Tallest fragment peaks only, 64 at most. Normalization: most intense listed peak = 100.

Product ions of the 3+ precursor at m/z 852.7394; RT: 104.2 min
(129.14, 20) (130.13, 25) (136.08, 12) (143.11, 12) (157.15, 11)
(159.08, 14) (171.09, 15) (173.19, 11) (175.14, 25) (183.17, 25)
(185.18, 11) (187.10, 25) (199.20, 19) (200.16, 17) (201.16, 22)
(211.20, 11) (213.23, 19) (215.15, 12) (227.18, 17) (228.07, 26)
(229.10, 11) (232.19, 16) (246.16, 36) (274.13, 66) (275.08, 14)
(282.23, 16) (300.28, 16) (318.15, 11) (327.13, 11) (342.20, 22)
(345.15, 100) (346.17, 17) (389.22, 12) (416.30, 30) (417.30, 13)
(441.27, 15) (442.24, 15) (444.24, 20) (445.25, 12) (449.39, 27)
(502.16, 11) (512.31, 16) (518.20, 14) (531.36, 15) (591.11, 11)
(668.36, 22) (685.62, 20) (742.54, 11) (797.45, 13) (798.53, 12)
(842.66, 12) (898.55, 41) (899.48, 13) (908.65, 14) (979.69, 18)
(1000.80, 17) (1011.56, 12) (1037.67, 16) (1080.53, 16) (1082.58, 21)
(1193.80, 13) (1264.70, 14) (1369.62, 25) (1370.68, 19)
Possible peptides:
1. SWAVLGEMAELGDDAITEHDAIGR, 0.95
2. SWAVLGEMAELGDDAITEHDIAGR, 0.05
The order of two neighbouring residues is in doubt.
Mods: none | Chemical formula: C109H170N30O39S | Calculated mass: 2555.1962 Da | Intensity explained: 47% | Protein match: UDP-N-acetylmuramoyl-tripeptide--D-alanyl-D-alanine ligase (murF, I7FPE5) | Protein positions: 396-419 | Protein's organism: Mycolicibacterium smegmatis
Fragment matches for the leading candidate: 345.15 -> b3 or y3; 274.13 -> b2; 898.55 -> y8; 246.16 -> a2; 416.30 -> y4; 175.14 -> y1; 1369.62 -> y13; 668.36 -> y6; 1082.58 -> y10; 444.24 -> b4; 685.62 -> y13^2; 1370.68 -> y13+i; 1000.80 -> y19^2; 232.19 -> y2; 531.36 -> y5; 159.08 -> imm(W); 797.45 -> y7; 899.48 -> y8+i; 1011.56 -> y9; 215.15 -> y2-NH3; 327.13 -> b3-H2O or y3-H2O; 157.15 -> y1-H2O; 173.19 -> y3^2 or b3^2

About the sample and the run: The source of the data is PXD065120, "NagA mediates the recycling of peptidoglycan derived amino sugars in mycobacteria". Sample from Mycolicibacterium smegmatis. Recorded for this sample: material: whole cells; medium: Middlebrook 7H9; time: mid-exponential phase (OD600 0.8); genotype: wild type. The proteins were cleaved with trypsin. Instrument: Orbitrap Fusion. Fragment masses are of low resolution, good to about 0.5 m/z.